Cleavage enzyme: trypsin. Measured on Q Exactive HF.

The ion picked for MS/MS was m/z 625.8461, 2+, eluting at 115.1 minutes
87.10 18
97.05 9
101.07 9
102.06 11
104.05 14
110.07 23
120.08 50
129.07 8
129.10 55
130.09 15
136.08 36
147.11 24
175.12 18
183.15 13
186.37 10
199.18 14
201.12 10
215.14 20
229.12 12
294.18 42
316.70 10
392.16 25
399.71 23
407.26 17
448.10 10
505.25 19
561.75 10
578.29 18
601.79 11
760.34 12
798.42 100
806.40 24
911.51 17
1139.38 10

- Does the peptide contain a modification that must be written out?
  No modification to report.

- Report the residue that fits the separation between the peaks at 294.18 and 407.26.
  The match is leucine or isoleucine (L/I): gap 113.08, residue mass 113.08.

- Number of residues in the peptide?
  10 amino acid residues.

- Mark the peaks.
  102.06: a1; 104.05: imm. M; 120.08: imm. F; 129.10: y1-H2O; 130.09: y1-NH3; 136.08: imm. Y; 147.11: y1; 294.18: y2; 392.16: int. PMY; 399.71: y6++; 407.26: y3; 505.25: int. LPMY; 798.42: y6; 911.51: y7

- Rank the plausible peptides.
  EPILPMYLFK
P(correct): 99%
Could also be: none close

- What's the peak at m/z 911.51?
  That's y7 at m/z 911.51, in other words the last 7 residues (LPMYLFK), charge 1+.

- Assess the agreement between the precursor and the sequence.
  Theoretical m/z 625.8463; mass error -0.3 ppm.